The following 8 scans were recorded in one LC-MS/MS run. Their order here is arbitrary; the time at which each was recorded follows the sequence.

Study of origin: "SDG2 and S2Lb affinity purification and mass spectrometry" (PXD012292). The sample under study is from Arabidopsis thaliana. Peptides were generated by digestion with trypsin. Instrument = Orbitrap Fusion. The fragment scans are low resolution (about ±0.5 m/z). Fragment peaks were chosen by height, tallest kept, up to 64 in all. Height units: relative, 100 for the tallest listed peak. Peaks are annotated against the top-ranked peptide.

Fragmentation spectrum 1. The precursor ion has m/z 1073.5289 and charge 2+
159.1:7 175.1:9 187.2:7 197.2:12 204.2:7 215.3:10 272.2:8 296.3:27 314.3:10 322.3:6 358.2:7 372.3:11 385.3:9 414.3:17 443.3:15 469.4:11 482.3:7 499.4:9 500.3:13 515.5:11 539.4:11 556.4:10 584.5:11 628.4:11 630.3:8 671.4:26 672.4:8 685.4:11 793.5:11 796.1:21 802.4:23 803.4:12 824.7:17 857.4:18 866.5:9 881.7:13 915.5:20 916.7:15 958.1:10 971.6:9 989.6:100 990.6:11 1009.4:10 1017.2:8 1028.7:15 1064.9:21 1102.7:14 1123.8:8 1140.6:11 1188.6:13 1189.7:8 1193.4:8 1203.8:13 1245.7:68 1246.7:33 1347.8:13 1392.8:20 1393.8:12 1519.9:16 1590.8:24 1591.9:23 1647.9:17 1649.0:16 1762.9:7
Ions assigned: 175.1 y1, 322.3 y2, 469.4 y3, 584.5 y4, 671.4 y5, 802.4 y6, 915.5 y7, 1028.7 y8, 1188.6 y9, 1245.7 y10, 1392.8 y11, 1590.8 y13, 796.1 y13++, 1647.9 y14, 824.7 y14++, 881.7 y15++, 1017.2 y18++, 215.3 b2, 314.3 b3, 385.3 b4, 499.4 b5, 556.4 b6, 197.2 b2-H2O, 296.3 b3-H2O, 482.3 b5-NH3, 539.4 b6-NH3, 187.2 a2, 1064.9 precursor-H2O++, 672.4 y5 isotope, 803.4 y6 isotope, 916.7 y7 isotope, 1189.7 y9 isotope, 1246.7 y10 isotope, 1393.8 y11 isotope, 1591.9 y13 isotope, 1649.0 y14 isotope
Proposed sequence: ITVANGPTFGC[+57.0215]ILMSDFFR
Assignment confidence: 99%
tR = 109.8 min

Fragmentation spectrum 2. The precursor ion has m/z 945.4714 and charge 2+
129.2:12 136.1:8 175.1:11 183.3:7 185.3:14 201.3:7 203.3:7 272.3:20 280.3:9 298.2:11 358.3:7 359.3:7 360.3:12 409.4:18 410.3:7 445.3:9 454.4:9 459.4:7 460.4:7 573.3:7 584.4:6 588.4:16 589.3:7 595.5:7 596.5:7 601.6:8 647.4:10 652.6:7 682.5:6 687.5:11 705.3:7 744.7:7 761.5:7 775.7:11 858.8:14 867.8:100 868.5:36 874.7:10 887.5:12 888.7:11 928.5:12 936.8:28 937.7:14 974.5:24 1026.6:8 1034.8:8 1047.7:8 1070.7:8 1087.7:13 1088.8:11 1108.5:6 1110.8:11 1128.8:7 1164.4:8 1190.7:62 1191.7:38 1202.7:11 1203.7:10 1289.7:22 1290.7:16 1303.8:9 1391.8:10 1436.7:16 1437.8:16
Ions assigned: 175.1 y1, 272.3 y2, 409.4 y3, 687.5 y5, 887.5 y7, 974.5 y8, 1087.7 y9, 1202.7 y10, 1289.7 y11, 1436.7 y12, 775.7 y13++, 867.8 y15++, 454.4 b5, 1203.7 b12, 1070.7 y9-NH3, 584.4 b6-NH3, 129.2 a2, 573.3 a6, 858.8 b16++ or y15-H2O++, 936.8 precursor-H2O++, 136.1 imm(Y), 410.3 y3 isotope, 1290.7 y11 isotope, 1437.8 y12 isotope
Proposed sequence: GVPSLFSDLSSLYDHPR
Assignment confidence: 99%
tR = 83.0 min

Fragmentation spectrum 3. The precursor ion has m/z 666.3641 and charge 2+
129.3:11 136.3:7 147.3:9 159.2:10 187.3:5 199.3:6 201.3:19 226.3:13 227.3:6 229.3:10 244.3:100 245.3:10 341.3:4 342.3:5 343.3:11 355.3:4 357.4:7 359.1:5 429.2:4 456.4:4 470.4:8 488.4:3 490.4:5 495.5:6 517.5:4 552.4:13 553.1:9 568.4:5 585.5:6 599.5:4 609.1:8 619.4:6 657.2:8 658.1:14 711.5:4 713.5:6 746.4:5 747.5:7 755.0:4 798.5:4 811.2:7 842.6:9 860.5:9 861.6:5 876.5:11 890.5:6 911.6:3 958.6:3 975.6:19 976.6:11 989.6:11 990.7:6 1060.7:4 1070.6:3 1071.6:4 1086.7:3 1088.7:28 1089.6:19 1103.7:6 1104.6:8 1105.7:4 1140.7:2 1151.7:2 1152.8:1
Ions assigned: 147.3 y1, 244.3 y2, 357.4 y3, 456.4 y4, 585.5 y5, 713.5 y6, 842.6 y7, 989.6 y8, 495.5 y8++, 1103.7 y9, 552.4 y9++, 609.1 y10++, 229.3 b2, 343.3 b3, 490.4 b4, 619.4 b5, 747.5 b6, 876.5 b7, 975.6 b8, 1088.7 b9, 129.3 y1-H2O, 226.3 y2-H2O, 568.4 y5-NH3, 1086.7 y9-NH3, 958.6 b8-NH3, 1070.6 b9-H2O, 1071.6 b9-NH3, 201.3 a2, 1060.7 a9, 976.6 b8 isotope, 990.7 y8 isotope, 1089.6 b9 isotope
Proposed sequence: DLNFEKEVIPK
Assignment confidence: 99%
tR = 51.1 min

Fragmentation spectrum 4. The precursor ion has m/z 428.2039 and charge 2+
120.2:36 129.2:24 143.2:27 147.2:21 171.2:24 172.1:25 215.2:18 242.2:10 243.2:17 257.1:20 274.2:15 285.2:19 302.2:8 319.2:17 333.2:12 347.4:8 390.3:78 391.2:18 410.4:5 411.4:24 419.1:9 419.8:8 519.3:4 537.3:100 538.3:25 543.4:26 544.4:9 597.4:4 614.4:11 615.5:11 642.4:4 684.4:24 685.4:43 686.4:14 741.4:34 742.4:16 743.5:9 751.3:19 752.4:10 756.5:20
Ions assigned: 147.2 y1, 333.2 y3, 390.3 y4, 537.3 y5, 684.4 y6, 741.4 y7, 172.1 b2, 319.2 b3, 129.2 y1-H2O, 519.3 y5-H2O, 302.2 b3-NH3, 419.1 precursor-H2O++, 120.2 imm(F), 391.2 y4 isotope, 538.3 y5 isotope, 742.4 y7 isotope
Proposed sequence: NGFFGGEK
Assignment confidence: 99%
tR = 26.5 min

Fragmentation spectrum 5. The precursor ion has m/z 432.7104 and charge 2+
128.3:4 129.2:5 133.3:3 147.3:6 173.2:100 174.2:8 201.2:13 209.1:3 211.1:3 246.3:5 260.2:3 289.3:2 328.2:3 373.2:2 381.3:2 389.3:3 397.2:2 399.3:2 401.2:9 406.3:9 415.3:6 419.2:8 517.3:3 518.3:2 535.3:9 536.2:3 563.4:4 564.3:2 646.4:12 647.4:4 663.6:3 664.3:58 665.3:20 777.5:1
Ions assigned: 147.3 y1, 246.3 y2, 406.3 y3, 535.3 y4, 664.3 y5, 777.5 y6, 201.2 b2, 129.2 y1-H2O, 517.3 y4-H2O, 646.4 y5-H2O, 173.2 a2, 536.2 y4 isotope, 665.3 y5 isotope
Proposed sequence: SIEEC[+57.0215]VK
Assignment confidence: 99%
tR = 18.3 min

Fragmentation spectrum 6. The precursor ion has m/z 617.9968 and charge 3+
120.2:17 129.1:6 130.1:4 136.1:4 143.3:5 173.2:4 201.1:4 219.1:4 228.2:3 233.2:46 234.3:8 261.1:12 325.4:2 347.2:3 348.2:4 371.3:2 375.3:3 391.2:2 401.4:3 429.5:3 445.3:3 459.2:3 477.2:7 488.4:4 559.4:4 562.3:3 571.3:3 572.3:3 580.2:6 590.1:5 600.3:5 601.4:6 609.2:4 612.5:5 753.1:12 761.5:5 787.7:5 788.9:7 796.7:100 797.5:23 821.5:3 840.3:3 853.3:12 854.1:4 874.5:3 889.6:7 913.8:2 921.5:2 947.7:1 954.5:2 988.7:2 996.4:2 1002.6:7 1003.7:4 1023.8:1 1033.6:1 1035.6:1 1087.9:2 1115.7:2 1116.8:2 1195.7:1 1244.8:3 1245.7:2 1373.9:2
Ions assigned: 347.2 y3, 761.5 y7, 889.6 y8, 445.3 y8++, 1002.6 y9, 1115.7 y10, 1244.8 y11, 1373.9 y12, 753.1 y13++, 796.7 y14++, 853.3 y15++, 261.1 b2, 348.2 b3, 129.1 y1-H2O, 233.2 a2, 120.2 imm(F), 1003.7 y9 isotope, 1245.7 y11 isotope
Proposed sequence: FISMEEIIKEGVESLK
Assignment confidence: 99%
tR = 95.8 min

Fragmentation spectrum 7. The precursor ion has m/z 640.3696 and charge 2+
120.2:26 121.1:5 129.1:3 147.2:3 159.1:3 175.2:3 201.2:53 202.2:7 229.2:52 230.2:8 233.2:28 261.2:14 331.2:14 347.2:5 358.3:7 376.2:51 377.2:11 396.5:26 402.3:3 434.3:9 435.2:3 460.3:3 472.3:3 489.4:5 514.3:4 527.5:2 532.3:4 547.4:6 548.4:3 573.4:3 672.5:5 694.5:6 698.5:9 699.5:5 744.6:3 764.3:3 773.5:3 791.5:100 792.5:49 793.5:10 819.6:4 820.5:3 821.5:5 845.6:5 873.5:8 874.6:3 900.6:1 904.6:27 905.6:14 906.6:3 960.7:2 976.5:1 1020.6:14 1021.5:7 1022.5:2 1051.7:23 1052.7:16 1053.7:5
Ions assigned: 147.2 y1, 347.2 y3, 434.3 y4, 547.4 y5, 694.5 y6, 791.5 y7, 396.5 y7++, 904.6 y8, 1051.7 y9, 229.2 b2, 376.2 b3, 489.4 b4, 1020.6 b9, 129.1 y1-H2O, 773.5 y7-H2O, 358.3 b3-H2O, 472.3 b4-NH3, 201.2 a2, 120.2 imm(F), 377.2 b3 isotope, 435.2 y4 isotope, 548.4 y5 isotope, 792.5 y7 isotope, 905.6 y8 isotope, 1021.5 b9 isotope, 1052.7 y9 isotope
Proposed sequence: DLFLPFISSLK
Assignment confidence: 99%
tR = 111.8 min

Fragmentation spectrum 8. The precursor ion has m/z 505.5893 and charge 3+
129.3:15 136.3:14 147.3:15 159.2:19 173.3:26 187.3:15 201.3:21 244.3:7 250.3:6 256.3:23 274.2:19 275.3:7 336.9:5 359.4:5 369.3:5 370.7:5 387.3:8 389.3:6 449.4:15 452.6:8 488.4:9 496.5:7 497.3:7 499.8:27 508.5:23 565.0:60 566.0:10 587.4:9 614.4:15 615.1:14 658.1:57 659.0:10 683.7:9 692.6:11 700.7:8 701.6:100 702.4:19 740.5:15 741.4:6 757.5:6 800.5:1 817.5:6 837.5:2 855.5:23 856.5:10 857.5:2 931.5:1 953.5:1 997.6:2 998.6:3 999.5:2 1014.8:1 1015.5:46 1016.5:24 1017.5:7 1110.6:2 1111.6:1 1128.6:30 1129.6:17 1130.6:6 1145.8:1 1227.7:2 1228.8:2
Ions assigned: 147.3 y1, 449.4 y4, 740.5 y6, 370.7 y6++, 855.5 y7, 1015.5 y8, 508.5 y8++, 1128.6 y9, 565.0 y9++, 1227.7 y10, 614.4 y10++, 658.1 y11++, 701.6 y12++, 201.3 b2, 387.3 b4, 997.6 y8-H2O, 998.6 y8-NH3, 692.6 y12-H2O++, 369.3 b4-H2O, 757.5 b7-H2O, 173.3 a2, 359.4 a4, 136.3 imm(Y), 741.4 y6 isotope, 856.5 y7 isotope, 999.5 y8-NH3 isotope, 1016.5 y8 isotope, 1129.6 y9 isotope, 1228.8 y10 isotope
Proposed sequence: ISSVLC[+57.0215]DYQSSKK
Assignment confidence: 99%
tR = 25.7 min